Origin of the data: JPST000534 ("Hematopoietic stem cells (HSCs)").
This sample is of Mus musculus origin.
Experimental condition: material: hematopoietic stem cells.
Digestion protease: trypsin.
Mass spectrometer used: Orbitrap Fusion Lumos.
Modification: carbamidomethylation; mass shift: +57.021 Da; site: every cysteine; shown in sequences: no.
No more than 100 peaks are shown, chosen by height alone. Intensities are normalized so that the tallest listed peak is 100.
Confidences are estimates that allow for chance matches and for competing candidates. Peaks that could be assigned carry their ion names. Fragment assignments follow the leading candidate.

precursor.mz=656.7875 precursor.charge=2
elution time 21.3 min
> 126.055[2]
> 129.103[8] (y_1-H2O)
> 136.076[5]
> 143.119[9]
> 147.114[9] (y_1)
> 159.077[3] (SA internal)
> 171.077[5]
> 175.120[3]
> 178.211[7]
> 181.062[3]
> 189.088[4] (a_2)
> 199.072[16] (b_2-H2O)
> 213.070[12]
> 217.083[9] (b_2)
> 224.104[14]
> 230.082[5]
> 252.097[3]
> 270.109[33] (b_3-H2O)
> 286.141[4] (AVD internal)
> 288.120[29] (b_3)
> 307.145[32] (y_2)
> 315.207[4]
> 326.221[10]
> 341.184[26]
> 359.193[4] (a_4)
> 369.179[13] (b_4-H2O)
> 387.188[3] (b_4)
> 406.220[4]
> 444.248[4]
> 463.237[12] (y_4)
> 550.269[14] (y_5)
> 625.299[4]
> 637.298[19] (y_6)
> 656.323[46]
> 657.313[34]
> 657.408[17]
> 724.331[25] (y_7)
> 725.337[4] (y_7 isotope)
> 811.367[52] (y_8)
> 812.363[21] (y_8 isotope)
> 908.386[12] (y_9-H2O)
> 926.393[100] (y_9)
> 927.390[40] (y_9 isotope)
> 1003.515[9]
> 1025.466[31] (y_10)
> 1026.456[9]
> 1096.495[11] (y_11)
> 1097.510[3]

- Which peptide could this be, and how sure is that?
  ESAVDSSSSGVCK
Chance of being right: 99%

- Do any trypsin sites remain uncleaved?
  Missed sites: 0.

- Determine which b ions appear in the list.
  b2, b3 and b4.